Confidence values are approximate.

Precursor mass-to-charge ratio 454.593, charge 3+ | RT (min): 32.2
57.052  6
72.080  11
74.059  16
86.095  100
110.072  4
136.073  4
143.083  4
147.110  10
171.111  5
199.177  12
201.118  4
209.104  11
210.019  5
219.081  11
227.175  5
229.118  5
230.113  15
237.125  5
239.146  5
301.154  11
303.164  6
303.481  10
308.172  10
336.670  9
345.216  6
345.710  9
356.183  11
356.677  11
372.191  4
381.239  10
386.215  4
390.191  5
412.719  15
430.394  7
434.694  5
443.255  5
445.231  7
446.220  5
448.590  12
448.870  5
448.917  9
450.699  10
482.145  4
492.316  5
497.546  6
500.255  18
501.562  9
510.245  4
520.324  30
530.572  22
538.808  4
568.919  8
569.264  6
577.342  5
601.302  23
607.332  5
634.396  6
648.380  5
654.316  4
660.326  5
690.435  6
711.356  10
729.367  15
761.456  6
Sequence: AHVIVIGATNRPN
Confidence: confident, 99%
Lower-ranked matches: -
Source protein: Cell division cycle protein 48-like protein (L484_024355, W9RWY6); Termini: one end was not made by the enzyme; Residues whose order the peaks leave open: A1-H2, I4-V5, P12-N13
Fragment annotation:
72.08	imm V
74.06	imm T
86.10	imm L/I
110.07	imm H
209.10	b2
230.11	y2
301.15	y5^2
308.17	b3
336.67	y6^2
356.18	y7-H2O^2
356.68	y7-NH3^2
381.24	b8^2
386.22	y3
412.72	y8-H2O^2
448.59	precursor-H2O^3
448.92	precursor-NH3^3
500.26	y4
520.32	b5
577.34	y11^2
601.30	y5
690.44	b7
711.36	y7-H2O
729.37	y7
761.46	b8

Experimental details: The origin of the sample is Morus alba. Experimental condition: material: suspension culture cells; extract: total protein, phenol extraction, tryptic digest. Peptides were generated by digestion with trypsin. Instrument: 6550 iFunnel Q-TOF LC/MS; fragmentation: CID.